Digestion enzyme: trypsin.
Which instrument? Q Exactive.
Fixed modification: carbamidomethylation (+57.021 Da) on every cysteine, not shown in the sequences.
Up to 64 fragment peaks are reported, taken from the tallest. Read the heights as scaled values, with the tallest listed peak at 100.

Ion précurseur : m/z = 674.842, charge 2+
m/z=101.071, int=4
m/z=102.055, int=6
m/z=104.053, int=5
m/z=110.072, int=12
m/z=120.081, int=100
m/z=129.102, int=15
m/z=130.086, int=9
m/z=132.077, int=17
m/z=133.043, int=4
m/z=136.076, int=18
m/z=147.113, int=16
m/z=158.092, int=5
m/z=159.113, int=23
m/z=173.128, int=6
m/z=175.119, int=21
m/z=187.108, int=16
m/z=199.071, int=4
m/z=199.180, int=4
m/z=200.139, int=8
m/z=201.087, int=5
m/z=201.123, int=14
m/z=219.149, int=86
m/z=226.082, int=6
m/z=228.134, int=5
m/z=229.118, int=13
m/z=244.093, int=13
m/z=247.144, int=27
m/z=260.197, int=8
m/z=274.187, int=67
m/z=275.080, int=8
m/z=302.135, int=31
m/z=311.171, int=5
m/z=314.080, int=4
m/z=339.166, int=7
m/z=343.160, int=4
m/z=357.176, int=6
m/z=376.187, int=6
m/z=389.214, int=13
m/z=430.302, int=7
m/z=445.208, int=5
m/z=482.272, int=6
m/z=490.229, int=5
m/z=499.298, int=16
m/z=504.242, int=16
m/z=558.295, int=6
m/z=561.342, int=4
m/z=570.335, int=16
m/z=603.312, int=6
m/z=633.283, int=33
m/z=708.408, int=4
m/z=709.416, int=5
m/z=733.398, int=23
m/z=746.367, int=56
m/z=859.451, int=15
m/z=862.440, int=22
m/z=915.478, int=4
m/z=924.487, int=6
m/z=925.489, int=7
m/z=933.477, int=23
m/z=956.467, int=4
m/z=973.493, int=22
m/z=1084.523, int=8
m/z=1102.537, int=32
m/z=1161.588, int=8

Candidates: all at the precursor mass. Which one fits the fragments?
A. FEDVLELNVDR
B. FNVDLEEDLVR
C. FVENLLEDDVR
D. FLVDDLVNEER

The answer is C. Tally of matched b and y ions: 2 for A, 2 for B, 13 for C and 1 for D.

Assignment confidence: 0.99
Fragment ions: imm(E) 102.055, imm(F) 120.081, y1-NH3 158.092, y1 175.119, NL-CO internal 200.139, VE-CO internal 201.123, a2 219.149, EN-H2O internal 226.082, NL internal 228.134, VE internal 229.118, EN internal 244.093, b2 247.144, y2 274.187, ENL-H2O internal 339.166, VEN internal 343.160, ENL internal 357.176, b3 376.187, y3 389.214, b4 490.229, y4 504.242, b5 603.312, y5 633.283, y6 746.367, y7 859.451, y8-NH3 956.467, y8 973.493, y9-H2O 1084.523, y9 1102.537
Probable co-eluting peptide: NCM[+15.9949]SEFMGLIK [z=2] - y1 147.113, y2 260.197, b2 275.080, y4 430.302, y5 561.342, y6 708.408, y8 924.487